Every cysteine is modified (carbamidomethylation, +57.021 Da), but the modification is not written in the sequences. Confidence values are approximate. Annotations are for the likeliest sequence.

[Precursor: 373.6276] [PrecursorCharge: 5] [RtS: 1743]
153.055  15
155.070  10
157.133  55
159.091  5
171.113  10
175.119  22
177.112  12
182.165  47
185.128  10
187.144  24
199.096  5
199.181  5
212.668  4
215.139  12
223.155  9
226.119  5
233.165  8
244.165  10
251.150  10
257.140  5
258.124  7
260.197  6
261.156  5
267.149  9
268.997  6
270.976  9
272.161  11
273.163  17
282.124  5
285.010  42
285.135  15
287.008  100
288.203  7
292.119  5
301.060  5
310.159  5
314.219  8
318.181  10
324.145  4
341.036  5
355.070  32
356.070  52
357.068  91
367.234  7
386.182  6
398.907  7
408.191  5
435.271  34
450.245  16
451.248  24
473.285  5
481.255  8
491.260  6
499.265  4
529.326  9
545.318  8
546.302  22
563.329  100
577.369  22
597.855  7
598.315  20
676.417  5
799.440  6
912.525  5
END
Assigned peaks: a2 at 187.14; b2 at 215.14; b3 at 272.16; a3 at 244.17; y3 at 318.18; y10(2+) at 529.33; y11(2+) at 597.86; y11(3+) at 398.91; b4-18 at 367.23; y8-17 at 799.44; y2 at 261.16
Sequences that fit:
1. TLGITALHIKLRATGGNK | 90%
Formula: C82H146N26O23
Calculated mass: 1863.1054 Da
Error: -2.0 ppm
Intensity explained: 10%
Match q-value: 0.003
Observed mass: 1863.102 Da

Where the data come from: Sample origin: Drosophila melanogaster. TurboID proximity labeling in Drosophila ovaries was used to map the proximal proteome of the piRNA biogenesis endoribonuclease Zucchini (Zuc). Biotinylated peptides from ovaries expressing Zuc-TurboID were compared with a control TurboID construct, here a nuclear export signal (NES) TurboID. Recorded for this sample: material: ovary; extract: streptavidin-enriched biotinylated peptides. Enzymatic digestion was performed using trypsin. Setup: Orbitrap Eclipse, HCD.